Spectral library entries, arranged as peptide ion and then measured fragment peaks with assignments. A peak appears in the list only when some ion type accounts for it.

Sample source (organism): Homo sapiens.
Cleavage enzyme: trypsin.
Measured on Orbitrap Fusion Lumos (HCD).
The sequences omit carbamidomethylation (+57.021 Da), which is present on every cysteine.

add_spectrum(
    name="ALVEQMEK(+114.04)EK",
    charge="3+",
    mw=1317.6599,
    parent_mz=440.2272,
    peaks={129.102: (135, "y1-H2O"), 130.086: (67, "y1-NH3"), 147.112: (172, "y1"), 157.133: (1000, "a2"), 185.128: (348, "b2"), 258.145: (102, "y2-H2O"), 276.156: (135, "y2"), 284.196: (69, "b3"), 357.176: (181, "internal-VEQ"), 444.718: (136, "y6-H2O++"), 445.210: (109, "y6-NH3++"), 501.228: (128, "internal-EK(+114.04)E"), 509.239: (101, "y7-H2O++"), 518.295: (434, "y3"), 629.325: (237, "y4-H2O"), 647.339: (388, "y4"), 778.376: (364, "y5"), 889.419: (210, "y6-NH3"), 906.440: (233, "y6"), 1035.480: (178, "y7")}
)
Posterior probability: 0.99

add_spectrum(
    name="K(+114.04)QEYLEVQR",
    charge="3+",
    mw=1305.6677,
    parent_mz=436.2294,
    peaks={136.075: (1000, "immonium Y"), 175.118: (578, "y1"), 303.176: (244, "y2"), 402.246: (518, "y3"), 500.242: (230, "b3"), 513.276: (235, "y4-H2O"), 531.290: (775, "y4"), 644.366: (402, "y5"), 663.312: (384, "b4")}
)
Posterior probability: 0.99

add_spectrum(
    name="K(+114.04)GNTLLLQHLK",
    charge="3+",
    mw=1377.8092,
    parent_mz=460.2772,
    peaks={129.101: (548, "y1-H2O"), 130.086: (199, "y1-NH3"), 147.112: (382, "y1"), 251.151: (301, "internal-HL"), 300.168: (141, "b2"), 379.208: (258, "internal-LQH"), 397.255: (493, "y3"), 414.212: (166, "b3"), 492.292: (354, "internal-LLQH"), 497.248: (188, "b4-H2O"), 507.304: (352, "y4-H2O"), 508.290: (303, "y4-NH3"), 515.258: (737, "b4"), 525.311: (547, "y4"), 610.336: (155, "b5-H2O"), 628.346: (455, "b5"), 638.399: (1000, "y5"), 741.412: (174, "b6"), 751.482: (863, "y6")}
)
Posterior probability: 0.99